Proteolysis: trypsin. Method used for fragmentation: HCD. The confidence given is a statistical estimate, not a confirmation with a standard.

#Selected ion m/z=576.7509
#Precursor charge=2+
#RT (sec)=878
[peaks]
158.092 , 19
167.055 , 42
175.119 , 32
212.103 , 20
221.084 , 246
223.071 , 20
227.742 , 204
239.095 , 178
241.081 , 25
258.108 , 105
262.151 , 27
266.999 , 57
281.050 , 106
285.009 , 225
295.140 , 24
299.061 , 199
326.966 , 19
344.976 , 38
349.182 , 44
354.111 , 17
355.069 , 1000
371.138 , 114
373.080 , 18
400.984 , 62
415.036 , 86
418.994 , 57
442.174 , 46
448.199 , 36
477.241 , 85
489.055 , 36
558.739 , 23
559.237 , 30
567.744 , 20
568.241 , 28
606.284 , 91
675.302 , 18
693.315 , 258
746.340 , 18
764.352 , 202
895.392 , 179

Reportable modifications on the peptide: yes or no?
No.

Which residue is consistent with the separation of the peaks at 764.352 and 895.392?
The peaks are 131.040 apart, matching methionine (M) with residue mass 131.040.

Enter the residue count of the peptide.
Peptide length = 10 residues.

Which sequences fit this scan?
EQMASEQSSR - confident, 99%

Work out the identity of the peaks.
175.119 -> y1, 262.151 -> y2, 349.182 -> y3, 477.241 -> y4, 606.284 -> y5, 693.315 -> y6, 764.352 -> y7, 895.392 -> y8, 448.199 -> y8^2+, 258.108 -> b2, 158.092 -> y1-17, 675.302 -> y6-18, 746.340 -> y7-18, 241.081 -> b2-17, 371.138 -> b3-18, 442.174 -> b4-18, 567.744 -> parent-18^2+, 568.241 -> parent-17^2+

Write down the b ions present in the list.
b2.

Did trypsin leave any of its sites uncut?
Missed cleavages: none.

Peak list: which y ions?
y1, y2, y3, y4, y5, y6, y7 and y8.

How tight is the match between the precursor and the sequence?
Error in ppm: -0.4 (calculated m/z 576.7511).